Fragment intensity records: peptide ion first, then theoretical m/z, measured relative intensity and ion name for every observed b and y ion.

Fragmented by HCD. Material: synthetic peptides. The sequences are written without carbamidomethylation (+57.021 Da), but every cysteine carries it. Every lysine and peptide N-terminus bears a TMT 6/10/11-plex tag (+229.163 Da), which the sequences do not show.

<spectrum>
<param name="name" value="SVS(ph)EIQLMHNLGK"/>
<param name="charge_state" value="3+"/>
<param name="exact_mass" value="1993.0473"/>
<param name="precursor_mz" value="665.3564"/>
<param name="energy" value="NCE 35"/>
<Mz>317.202 376.276 399.245 416.271 433.297 464.765 521.307 546.381 641.879 660.424 712.312 724.844 797.483 928.524 953.454 1041.608</Mz>
<rel>10 52 58 8 85 13 5 67 4 100 7 7 40 12 17 5</rel>
<label>"b1" "y1" "y5++" "b2" "y2" "y6++" "y7++" "y3" "y9++" "y4" "b4" "b10++" "y5" "y6" "b6" "y7"</label>
</spectrum>

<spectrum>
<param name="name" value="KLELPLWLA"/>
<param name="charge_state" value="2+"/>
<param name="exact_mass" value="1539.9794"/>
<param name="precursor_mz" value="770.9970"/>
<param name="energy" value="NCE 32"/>
<Mz>203.139 389.218 471.823 520.349 576.891 587.428 599.355 669.931 700.512 726.473 829.555 942.639 1152.776 1338.855</Mz>
<rel>4 2 20 17 100 2 3 58 1 21 6 11 10 2</rel>
<label>"y2" "y3" "b4++" "b5++" "b6++" "b1" "y5" "b7++" "b2" "b8++" "b3" "b4" "b6" "b7"</label>
</spectrum>

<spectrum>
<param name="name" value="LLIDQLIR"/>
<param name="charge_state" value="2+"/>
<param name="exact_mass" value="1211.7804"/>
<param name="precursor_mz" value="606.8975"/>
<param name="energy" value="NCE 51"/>
<Mz>175.119 288.203 343.254 401.287 456.338 529.346 569.422 644.373 684.449 757.457 812.508 870.541</Mz>
<rel>96 12 94 8 100 45 34 5 88 4 11 3</rel>
<label>"y1" "y2" "b1" "y3" "b2" "y4" "b3" "y5" "b4" "y6" "b5" "y7"</label>
</spectrum>

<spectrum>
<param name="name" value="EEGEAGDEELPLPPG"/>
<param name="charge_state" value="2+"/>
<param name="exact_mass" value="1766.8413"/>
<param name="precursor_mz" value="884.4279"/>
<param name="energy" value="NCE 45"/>
<Mz>173.092 270.145 359.213 488.255 545.277 674.319 745.357 802.378 917.405 1046.448 1175.490</Mz>
<rel>100 70 15 12 8 21 9 8 32 15 11</rel>
<label>"y2" "y3" "b1" "b2" "b3" "b4" "b5" "b6" "b7" "b8" "b9"</label>
</spectrum>

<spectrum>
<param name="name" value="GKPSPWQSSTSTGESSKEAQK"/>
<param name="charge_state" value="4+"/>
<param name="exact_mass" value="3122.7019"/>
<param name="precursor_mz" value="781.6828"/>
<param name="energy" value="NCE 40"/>
<Mz>287.192 322.728 376.276 414.771 463.297 504.334 556.337 574.856 575.371 618.372 620.366 644.450 663.882 682.893 704.414 707.398 711.404 761.927 805.443 828.534 855.967 899.483 942.999 1007.029 1100.068 1148.595 1235.736 1240.637</Mz>
<rel>15 35 68 76 11 32 71 13 48 32 100 42 45 11 37 26 23 24 48 26 27 32 47 23 18 15 13 18</rel>
<label>"b1" "b2++" "y1" "b4++" "b5++" "y2" "b6++" "y6++" "y3" "y7++" "b7++" "b2" "b8++" "y8++" "y4" "b9++" "y9++" "y10++" "y11++" "b4" "y12++" "y13++" "y14++" "y15++" "y16++" "y17++" "y7" "y19++"</label>
</spectrum>

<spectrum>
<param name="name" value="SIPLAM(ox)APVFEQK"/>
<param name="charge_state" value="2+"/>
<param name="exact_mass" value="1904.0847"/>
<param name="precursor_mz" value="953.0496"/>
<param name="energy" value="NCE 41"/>
<Mz>317.202 376.276 430.286 504.334 527.339 633.377 640.423 711.460 780.445 858.496 879.514 976.567 1047.604</Mz>
<rel>100 21 51 20 5 12 12 13 17 2 3 23 7</rel>
<label>"b1" "y1" "b2" "y2" "b3" "y3" "b4" "b5" "y4" "b6" "y5" "y6" "y7"</label>
</spectrum>

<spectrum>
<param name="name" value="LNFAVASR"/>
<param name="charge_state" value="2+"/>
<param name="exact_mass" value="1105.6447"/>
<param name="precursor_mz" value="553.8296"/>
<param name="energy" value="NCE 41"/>
<Mz>175.119 262.151 333.188 343.254 432.257 457.297 503.294 604.366 650.362 675.403 764.405 774.471 845.508</Mz>
<rel>74 11 7 29 5 50 15 76 14 100 32 38 14</rel>
<label>"y1" "y2" "y3" "b1" "y4" "b2" "y5" "b3" "y6" "b4" "y7" "b5" "b6"</label>
</spectrum>